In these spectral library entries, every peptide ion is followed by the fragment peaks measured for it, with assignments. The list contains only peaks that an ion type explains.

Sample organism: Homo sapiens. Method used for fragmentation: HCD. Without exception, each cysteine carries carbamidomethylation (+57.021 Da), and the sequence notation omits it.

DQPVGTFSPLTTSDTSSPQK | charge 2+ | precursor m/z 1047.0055
1261.625	1000 (y12)
925.460	922 (y18^2+)
1348.657	596 (y13)
244.092	535 (b2)
1653.798	324 (y16)
1495.728	315 (y14)
169.133	306 (int. PV-28)
916.453	263 (y18-18^2+)
372.223	248 (y3)
341.145	175 (b3)
1051.489	174 (y10)
355.196	152 (y3-17)
950.434	151 (y9)
197.128	145 (int. PV)
589.297	144 (int. PVGTFS)
254.149	142 (int. PVG)
440.214	136 (b4)
647.335	129 (y6)
849.395	106 (y8)
727.339	101 (b7-18)
814.376	99 (b8-18)
1596.750	97 (y15)
227.066	90 (b2-17)
598.282	89 (b6)
412.218	86 (a4)
832.377	85 (b8)
459.255	85 (y4)
502.266	82 (int. PVGTF)
580.274	65 (b6-18)
762.358	56 (y7)
1635.771	56 (y16-18)
546.288	55 (y5)
1849.902	55 (y18)
497.232	49 (b5)
226.118	48 (int. QP)
226.081	46 (b2-18)
631.317	42 (y12^2+)
1243.623	42 (y12-18)
1752.849	41 (y17)
745.347	26 (b7)
1164.564	26 (y11)
1330.651	24 (y13-18)
422.201	21 (b4-18)
129.102	21 (y1-18)
Match probability: 0.99

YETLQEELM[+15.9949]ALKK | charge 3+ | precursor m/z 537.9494
136.076	1000 (imm(Y))
265.119	705 (a2)
660.366	484 (y11^2+)
293.114	320 (b2)
187.145	292 (int. TL-28)
544.788	285 (y9-17^2+)
724.889	234 (y12^2+)
977.526	199 (y8)
719.448	189 (y6)
553.300	183 (y9^2+)
606.366	182 (y5)
544.294	162 (y9-18^2+)
275.207	152 (y2)
628.366	144 (y11-64^2+)
715.878	132 (y12-18^2+)
129.102	126 (y1-18)
459.327	123 (y4)
609.842	112 (y10^2+)
1105.588	109 (y9)
215.140	109 (int. TL)
147.112	108 (y1)
913.537	101 (y8-64)
1088.567	101 (y9-17)
394.160	55 (b3)
692.886	54 (y12-64^2+)
848.491	50 (y7)
376.150	47 (b3-18)
531.947	38 (parent-18^3+)
577.844	35 (y10-64^2+)
130.087	33 (y1-17)
489.238	32 (b4-18)
Match probability: 0.99

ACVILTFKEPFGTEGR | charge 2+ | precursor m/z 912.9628
1268.624	1000 (y11)
331.143	990 (b3)
763.372	825 (y7)
1381.712	614 (y12)
232.075	524 (b2)
1167.576	523 (y10)
1020.510	518 (y9)
892.417	463 (y8)
444.227	439 (b4)
1494.785	265 (y13)
747.902	209 (y13^2+)
416.233	145 (a4)
232.140	126 (y2)
903.959	111 (parent-18^2+)
691.860	110 (y12^2+ iso1)
1062.561	109 (b9)
691.361	92 (y12^2+)
557.308	84 (b5)
1593.856	81 (y14)
874.401	77 (y8-18)
175.119	49 (y1)
635.324	45 (y11^2+ iso1)
658.359	40 (b6)
373.189	39 (int. CVI)
875.378	38 (y8-17)
486.272	38 (int. CVIL)
519.248	38 (y5)
634.819	35 (y11^2+)
1250.611	34 (y11-18)
204.080	33 (a2)
Match probability: 0.90

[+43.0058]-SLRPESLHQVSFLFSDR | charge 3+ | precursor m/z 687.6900
826.442	1000 (b7)
175.119	981 (y1)
871.434	947 (y7)
970.497	647 (y8)
546.283	505 (b9^2+)
482.258	378 (b8^2+)
963.499	355 (b8)
1098.552	314 (y9)
713.361	277 (b6)
524.249	269 (y4)
784.403	233 (y6)
682.009	129 (parent-17^3+)
637.329	122 (y5)
266.123	113 (int. HQ)
695.350	93 (b6-18)
400.229	86 (b3)
595.817	72 (b10^2+)
1080.544	66 (y9-18)
158.092	64 (y1-17)
377.178	61 (y3)
Match probability: 0.99

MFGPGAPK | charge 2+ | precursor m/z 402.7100
526.301	1000 (y6)
251.122	971 (a2)
244.167	866 (y2)
673.369	699 (y7)
129.103	273 (y1-18)
120.082	247 (imm(F))
469.280	236 (y5)
226.156	168 (y2-18)
283.141	138 (int. GPGA)
147.113	117 (y1)
279.117	108 (b2)
372.226	83 (y4)
315.205	46 (y3)
130.087	45 (y1-17)
226.120	43 (int. PGA)
235.143	41 (y5^2+)
212.104	37 (int. GPG)
336.142	28 (b3)
155.082	28 (int. GP)
127.088	22 (int. GP-28)
Match probability: 0.99

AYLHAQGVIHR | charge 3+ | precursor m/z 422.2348
780.444	1000 (y7)
136.076	974 (imm(Y))
207.112	967 (a2)
459.255	889 (y8^2+)
425.261	761 (y3)
251.150	588 (int. LH)
312.177	469 (y2)
581.350	467 (y5)
709.408	444 (y6)
110.071	422 (imm(H))
175.119	410 (y1)
515.799	358 (y9^2+)
209.103	256 (int. HA)
235.107	250 (b2)
597.331	237 (y10^2+)
741.365	223 (b7)
234.123	151 (b4-18^2+)
223.155	144 (int. LH-28)
485.251	127 (b4)
840.432	76 (b8)
181.108	71 (int. HA-28)
213.134	70 (y3^2+)
763.414	69 (y7-17)
414.212	67 (int. YLH)
692.387	63 (y6-17)
322.187	62 (int. LHA)
450.745	52 (y8-17^2+)
524.329	50 (y4)
390.727	41 (y7^2+)
156.591	29 (y2^2+)
Match probability: 0.99